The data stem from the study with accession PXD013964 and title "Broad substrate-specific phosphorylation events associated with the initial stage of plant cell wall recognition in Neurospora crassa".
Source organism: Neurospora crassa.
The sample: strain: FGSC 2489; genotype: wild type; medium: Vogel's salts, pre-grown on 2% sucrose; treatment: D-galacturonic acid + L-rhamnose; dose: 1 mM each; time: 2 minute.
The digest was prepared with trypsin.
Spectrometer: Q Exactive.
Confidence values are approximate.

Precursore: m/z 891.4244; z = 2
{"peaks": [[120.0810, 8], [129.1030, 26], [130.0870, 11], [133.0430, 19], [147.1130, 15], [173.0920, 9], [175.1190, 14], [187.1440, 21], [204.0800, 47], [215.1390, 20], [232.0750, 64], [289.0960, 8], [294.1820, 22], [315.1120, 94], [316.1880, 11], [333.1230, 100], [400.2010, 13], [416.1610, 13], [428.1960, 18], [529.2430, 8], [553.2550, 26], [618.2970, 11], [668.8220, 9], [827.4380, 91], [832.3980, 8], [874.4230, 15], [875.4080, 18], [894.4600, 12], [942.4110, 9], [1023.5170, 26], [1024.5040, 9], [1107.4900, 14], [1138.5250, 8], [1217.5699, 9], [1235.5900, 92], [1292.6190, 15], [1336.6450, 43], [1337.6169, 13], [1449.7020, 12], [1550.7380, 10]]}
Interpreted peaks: 147.1130 y1, 294.1820 y2, 894.4600 y7, 1023.5170 y8, 1138.5250 y9, 1235.5900 y10, 618.2970 y10^2+, 1336.6450 y11, 668.8220 y11^2+, 1449.7020 y12, 232.0750 b2, 333.1230 b3, 129.1030 y1-H2O, 130.0870 y1-NH3, 1217.5699 y10-H2O, 315.1120 b3-H2O, 428.1960 b4-H2O, 529.2430 b5-H2O, 133.0430 a1, 204.0800 a2, 173.0920 int(AT), 187.1440 int(TI-CO), 215.1390 int(TI), 316.1880 int(TIT), 120.0810 imm F
Rank 1: C[+57.0215]ATITPDESRVEEFK
Conf.: very high, 99%
PTMs: carbamidomethylation on C1 | Intensity explained: 72% | Bonds covered: 9 of 14 | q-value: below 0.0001 | Protein match: Isocitrate dehydrogenase [NADP] (tca-5, V5ILI1) | Position in protein: 125-139 | Protein's organism: Neurospora crassa | Neutral mass: 1780.834 Da | Order not shown by the fragments: C1-A2, S9-E13